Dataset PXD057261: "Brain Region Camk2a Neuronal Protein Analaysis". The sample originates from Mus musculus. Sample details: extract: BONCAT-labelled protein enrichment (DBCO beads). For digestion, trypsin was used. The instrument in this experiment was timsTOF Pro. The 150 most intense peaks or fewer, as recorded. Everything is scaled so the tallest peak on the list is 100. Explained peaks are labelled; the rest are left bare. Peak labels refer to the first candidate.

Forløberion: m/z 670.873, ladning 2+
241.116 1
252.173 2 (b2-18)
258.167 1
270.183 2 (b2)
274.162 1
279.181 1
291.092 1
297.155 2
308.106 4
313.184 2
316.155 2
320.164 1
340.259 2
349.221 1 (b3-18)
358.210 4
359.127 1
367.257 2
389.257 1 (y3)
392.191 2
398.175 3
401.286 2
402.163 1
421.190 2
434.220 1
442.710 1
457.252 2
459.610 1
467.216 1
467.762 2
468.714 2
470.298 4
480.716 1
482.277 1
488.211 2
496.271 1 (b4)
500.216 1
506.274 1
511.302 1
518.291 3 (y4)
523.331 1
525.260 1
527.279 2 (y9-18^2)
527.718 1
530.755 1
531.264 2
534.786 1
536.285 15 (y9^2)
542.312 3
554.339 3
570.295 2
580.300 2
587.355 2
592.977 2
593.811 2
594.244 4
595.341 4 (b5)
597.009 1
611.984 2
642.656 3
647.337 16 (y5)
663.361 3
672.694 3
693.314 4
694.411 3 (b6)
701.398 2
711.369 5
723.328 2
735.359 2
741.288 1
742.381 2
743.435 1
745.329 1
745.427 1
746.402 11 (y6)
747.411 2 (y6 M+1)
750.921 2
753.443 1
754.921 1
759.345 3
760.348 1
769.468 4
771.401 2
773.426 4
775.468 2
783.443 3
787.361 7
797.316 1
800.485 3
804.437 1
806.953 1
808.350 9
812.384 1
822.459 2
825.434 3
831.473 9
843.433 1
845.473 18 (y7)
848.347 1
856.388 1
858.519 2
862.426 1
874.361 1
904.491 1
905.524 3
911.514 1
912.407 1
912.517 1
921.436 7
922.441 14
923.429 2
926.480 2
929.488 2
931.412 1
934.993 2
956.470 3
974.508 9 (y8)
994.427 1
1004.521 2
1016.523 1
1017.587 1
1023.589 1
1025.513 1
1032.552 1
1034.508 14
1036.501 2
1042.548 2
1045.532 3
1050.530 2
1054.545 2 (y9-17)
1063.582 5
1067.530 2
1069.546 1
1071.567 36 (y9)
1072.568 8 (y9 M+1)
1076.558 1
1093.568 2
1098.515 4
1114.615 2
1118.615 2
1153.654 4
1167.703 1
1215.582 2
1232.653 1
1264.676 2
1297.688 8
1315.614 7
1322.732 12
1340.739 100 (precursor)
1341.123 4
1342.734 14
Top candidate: [Formyl]-LKPEVVEELTR, favoured, 75%; LK[Formyl]PEVVEELTR, outside chance, 5%; anything else, outside chance, 20%
Measured neutral mass: 1339.731 Da